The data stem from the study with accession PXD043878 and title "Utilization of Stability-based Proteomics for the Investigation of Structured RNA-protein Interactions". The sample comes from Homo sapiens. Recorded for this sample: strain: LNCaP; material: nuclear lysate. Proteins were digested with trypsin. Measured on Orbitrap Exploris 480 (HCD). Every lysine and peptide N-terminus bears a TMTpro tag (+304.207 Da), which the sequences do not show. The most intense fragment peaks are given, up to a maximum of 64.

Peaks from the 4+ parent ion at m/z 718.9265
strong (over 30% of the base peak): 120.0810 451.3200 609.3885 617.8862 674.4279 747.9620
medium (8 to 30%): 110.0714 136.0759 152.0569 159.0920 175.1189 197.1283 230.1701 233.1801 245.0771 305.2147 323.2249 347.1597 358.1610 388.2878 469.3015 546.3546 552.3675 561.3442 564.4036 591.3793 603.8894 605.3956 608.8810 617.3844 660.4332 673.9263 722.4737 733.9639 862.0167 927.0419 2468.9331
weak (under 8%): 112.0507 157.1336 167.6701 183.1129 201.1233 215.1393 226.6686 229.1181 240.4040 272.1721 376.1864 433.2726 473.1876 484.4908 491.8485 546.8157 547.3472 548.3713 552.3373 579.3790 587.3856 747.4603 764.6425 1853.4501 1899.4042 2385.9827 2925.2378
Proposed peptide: EKAPSIIFIDELDAIGTK, 0.99
Formula: C113[13C]21H221N23[15N]6O38; Precursor error: -0.3 ppm; Bonds covered: 10 of 17; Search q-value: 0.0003; From protein: 26S proteasome regulatory subunit 6A (PSMC3, P17980); Species: Homo sapiens; Measured neutral mass: 2871.677 Da
Peak labels: 120.0810 imm(F) | 183.1129 int. SI-18 | 201.1233 int. SI | 229.1181 int. ID | 245.0771 int. DE | 305.2147 cleaved tag | 358.1610 int. IDE | 376.1864 int. FID | 451.3200 y1 | 469.3015 b3^2+ | 473.1876 int. DELD | 552.3373 b5-18^2+ | 552.3675 y2 | 561.3442 b5^2+ | 591.3793 y3-18 | 608.8810 b6-18^2+ | 609.3885 y3 | 617.8862 b6^2+ | 674.4279 b7^2+ | 722.4737 y4 | 747.9620 b8^2+ | 862.0167 b10^2+